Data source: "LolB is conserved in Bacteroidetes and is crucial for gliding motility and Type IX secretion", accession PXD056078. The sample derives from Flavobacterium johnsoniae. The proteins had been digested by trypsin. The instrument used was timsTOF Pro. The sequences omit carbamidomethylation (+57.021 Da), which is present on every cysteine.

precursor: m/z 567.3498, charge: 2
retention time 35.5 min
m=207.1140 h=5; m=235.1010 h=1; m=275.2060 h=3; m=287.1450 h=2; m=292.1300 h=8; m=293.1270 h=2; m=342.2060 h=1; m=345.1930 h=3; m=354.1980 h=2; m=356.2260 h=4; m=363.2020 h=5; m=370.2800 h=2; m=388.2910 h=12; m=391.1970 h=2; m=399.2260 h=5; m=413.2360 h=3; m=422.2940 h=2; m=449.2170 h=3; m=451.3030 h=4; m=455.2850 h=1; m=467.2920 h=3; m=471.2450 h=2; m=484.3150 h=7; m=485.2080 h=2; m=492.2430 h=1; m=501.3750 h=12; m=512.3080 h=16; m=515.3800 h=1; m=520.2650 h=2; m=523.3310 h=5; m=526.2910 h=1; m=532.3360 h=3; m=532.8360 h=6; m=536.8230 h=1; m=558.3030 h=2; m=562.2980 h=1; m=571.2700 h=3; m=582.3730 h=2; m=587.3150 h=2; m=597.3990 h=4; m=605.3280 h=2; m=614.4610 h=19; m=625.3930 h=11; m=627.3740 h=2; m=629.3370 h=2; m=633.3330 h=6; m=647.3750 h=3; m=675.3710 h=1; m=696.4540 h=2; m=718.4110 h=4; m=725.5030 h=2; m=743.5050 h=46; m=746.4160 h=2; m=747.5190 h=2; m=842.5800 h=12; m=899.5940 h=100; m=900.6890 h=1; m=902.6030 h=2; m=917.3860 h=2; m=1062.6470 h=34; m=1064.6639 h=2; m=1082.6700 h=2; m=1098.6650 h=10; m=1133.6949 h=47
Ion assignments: 275.21 is y2 | 388.29 is y3 | 501.38 is y4 | 614.46 is y5 | 743.51 is y6 | 842.58 is y7 | 899.59 is y8 | 1062.65 is y9 | 292.13 is b3 | 391.20 is b4 | 633.33 is b6 | 746.42 is b7 | 370.28 is y3-18 | 725.50 is y6-18 | 207.11 is a2 | 363.20 is a4 | 605.33 is a6 | 718.41 is a7 | 1133.69 is precursor | 399.23 is GVEL internal | 455.29 is VELL internal
Match: AYGVELLLKK 99%
Mods: none
Formula: C54H92N12O14
Calculated mass: 1132.6856 Da
Precursor mass error: -0.5 ppm
Share of listed intensity explained: 71%
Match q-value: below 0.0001
Neutral mass: 1132.685 Da
Residues whose order the peaks leave open: none